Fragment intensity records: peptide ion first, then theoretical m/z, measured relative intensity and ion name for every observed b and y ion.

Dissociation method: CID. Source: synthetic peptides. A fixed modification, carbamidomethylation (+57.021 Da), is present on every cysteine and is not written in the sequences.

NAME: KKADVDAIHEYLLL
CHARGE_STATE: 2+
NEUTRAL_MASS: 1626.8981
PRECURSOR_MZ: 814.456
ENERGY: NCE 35
443.26;20 [b4]
542.33;20 [b5]
554.29;20 [b10^2]
635.82;70 [b11^2]
657.36;60 [b6]
692.37;549 [b12^2]
728.39;20 [b7]
748.91;999 [b13^2]
750.41;90 [y13^2]
787.43;70 [y6]
841.48;70 [b8]
900.52;10 [y7]
971.56;30 [y8]
978.54;40 [b9]
1086.58;20 [y9]
1107.58;40 [b10]
1185.65;20 [y10]
1270.64;20 [b11]
1371.72;20 [y12]
1383.73;10 [b12]

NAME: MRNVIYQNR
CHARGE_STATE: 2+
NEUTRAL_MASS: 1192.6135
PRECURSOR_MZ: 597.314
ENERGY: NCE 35
175.12;50 [y1]
288.15;180 [b2]
289.16;60 [y2]
389.21;20 [b6^2]
402.19;130 [b3]
417.22;110 [y3]
453.74;20 [y7^2]
501.26;190 [b4]
510.26;10 [b8^2]
531.79;120 [y8^2]
580.28;969 [y4]
614.34;509 [b5]
693.37;649 [y5]
777.41;360 [b6]
792.44;340 [y6]
905.47;300 [b7]
906.48;999 [y7]
1019.51;320 [b8]

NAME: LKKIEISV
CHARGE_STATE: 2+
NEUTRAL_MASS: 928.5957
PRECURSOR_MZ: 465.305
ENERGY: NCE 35
205.12;430 [y2]
242.19;220 [b2]
318.20;110 [y3]
363.25;90 [b6^2]
370.28;70 [b3]
406.77;649 [b7^2]
408.76;240 [y7^2]
447.24;240 [y4]
483.37;170 [b4]
560.33;60 [y5]
612.41;250 [b5]
688.42;999 [y6]
725.49;699 [b6]
812.52;170 [b7]
816.52;70 [y7]

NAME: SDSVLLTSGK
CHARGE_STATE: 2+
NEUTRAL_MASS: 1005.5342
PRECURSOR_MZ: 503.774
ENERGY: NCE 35
203.07;220 [b2]
204.13;70 [y2]
290.10;110 [b3]
291.17;380 [y3]
389.17;210 [b4]
392.21;549 [y4]
402.74;50 [y8^2]
615.33;300 [b6]
618.38;999 [y6]
716.38;140 [b7]
717.45;200 [y7]
803.41;40 [b8]
804.48;609 [y8]
860.44;20 [b9]

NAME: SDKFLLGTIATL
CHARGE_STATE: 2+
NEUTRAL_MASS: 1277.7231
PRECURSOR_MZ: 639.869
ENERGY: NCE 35
233.15;159 [y2]
304.19;68 [y3]
331.16;68 [b3]
381.21;11 [b7^2]
417.27;114 [y4]
431.74;11 [b8^2]
478.23;57 [b4]
488.28;57 [b9^2]
518.32;148 [y5]
523.80;136 [b10^2]
538.84;114 [y10^2]
574.32;295 [b11^2]
575.34;738 [y6]
591.31;556 [b5]
596.35;238 [y11^2]
688.42;431 [y7]
704.40;999 [b6]
761.42;102 [b7]
801.51;68 [y8]
862.47;261 [b8]
948.58;79 [y9]
975.55;272 [b9]
1046.59;340 [b10]
1076.67;45 [y10]
1147.64;45 [b11]

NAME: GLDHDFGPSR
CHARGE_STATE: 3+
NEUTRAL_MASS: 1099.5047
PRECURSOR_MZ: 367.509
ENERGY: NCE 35
171.11;90 [b2]
180.11;180 [y3^2]
208.62;80 [y4^2]
262.15;70 [y2]
282.15;30 [y5^2]
339.66;10 [y6^2]
343.15;70 [b6^2]
359.20;340 [y3]
408.19;10 [y7^2]
416.23;130 [y4]
420.19;10 [b8^2]
465.71;999 [y8^2]
538.23;20 [b5]
685.29;50 [b6]
742.32;60 [b7]

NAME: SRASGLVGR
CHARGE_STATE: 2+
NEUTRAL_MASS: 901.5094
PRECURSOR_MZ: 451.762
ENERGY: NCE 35
175.12;200 [y1]
232.14;110 [y2]
244.14;190 [b2]
315.18;40 [b3]
331.21;130 [y3]
402.21;30 [b4]
408.25;80 [y8^2]
444.29;70 [y4]
459.23;30 [b5]
501.31;220 [y5]
572.32;290 [b6]
588.35;430 [y6]
659.38;999 [y7]
671.38;480 [b7]
728.40;320 [b8]

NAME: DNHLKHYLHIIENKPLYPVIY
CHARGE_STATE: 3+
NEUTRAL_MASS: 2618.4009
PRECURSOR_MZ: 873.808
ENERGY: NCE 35
295.17;20 [y2]
480.22;10 [b4]
491.29;50 [y4]
579.79;20 [b9^2]
636.34;60 [b10^2]
654.35;20 [y5]
692.88;40 [b11^2]
757.40;60 [b12^2]
767.43;50 [y6]
799.95;20 [y13^2]
814.42;999 [b13^2]
856.49;30 [y14^2]
864.49;10 [y7]
926.99;10 [b15^2]
983.54;50 [b16^2]
1006.55;20 [y16^2]
1021.52;20 [b8]
1065.07;350 [b17^2]
1070.60;20 [y17^2]
1106.62;30 [y9]
1163.13;200 [b19^2]
1219.67;40 [b20^2]
1235.67;20 [y10]
1348.75;30 [y11]

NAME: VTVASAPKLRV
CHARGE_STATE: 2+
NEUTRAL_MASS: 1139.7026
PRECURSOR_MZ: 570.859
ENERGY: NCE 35
201.12;60 [b2]
274.19;40 [y2]
300.19;30 [b3]
306.71;60 [y5^2]
342.23;30 [y6^2]
371.23;60 [b4]
385.75;120 [y7^2]
387.27;50 [y3]
421.27;450 [y8^2]
458.26;20 [b5]
470.80;619 [y9^2]
512.32;270 [b10^2]
515.37;30 [y4]
521.32;949 [y10^2]
529.30;40 [b6]
612.42;999 [y5]
683.46;350 [y6]
770.49;729 [y7]
841.53;500 [y8]
867.53;30 [b9]
940.59;210 [y9]
1041.64;10 [y10]

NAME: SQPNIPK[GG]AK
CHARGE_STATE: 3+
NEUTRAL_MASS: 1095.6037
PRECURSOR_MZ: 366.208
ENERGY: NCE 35
216.10;240 [b2]
218.15;20 [y2]
279.17;400 [y4^2]
427.19;190 [b4]
441.26;999 [y7^2]
460.29;30 [y3]
540.28;100 [b5]
557.34;300 [y4]
881.52;10 [y7]

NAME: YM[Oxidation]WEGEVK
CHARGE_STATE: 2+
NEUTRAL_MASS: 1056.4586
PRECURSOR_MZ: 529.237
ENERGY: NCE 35
246.18;100 [y2]
311.11;260 [b2]
432.25;90 [y4]
447.70;60 [y7^2]
497.19;220 [b3]
561.29;100 [y5]
626.23;50 [b4]
747.37;999 [y6]
812.29;100 [b6]
894.40;60 [y7]
911.36;40 [b7]

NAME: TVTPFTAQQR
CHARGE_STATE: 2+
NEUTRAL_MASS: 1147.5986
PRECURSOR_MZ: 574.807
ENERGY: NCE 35
201.12;130 [b2]
302.17;240 [b3]
303.18;40 [y2]
375.70;10 [y6^2]
424.22;679 [y7^2]
431.24;40 [y3]
474.75;999 [y8^2]
502.27;50 [y4]
546.29;20 [b5]
603.32;50 [y5]
647.34;10 [b6]
718.38;10 [b7]
750.39;30 [y6]
846.44;10 [b8]
847.44;729 [y7]
948.49;290 [y8]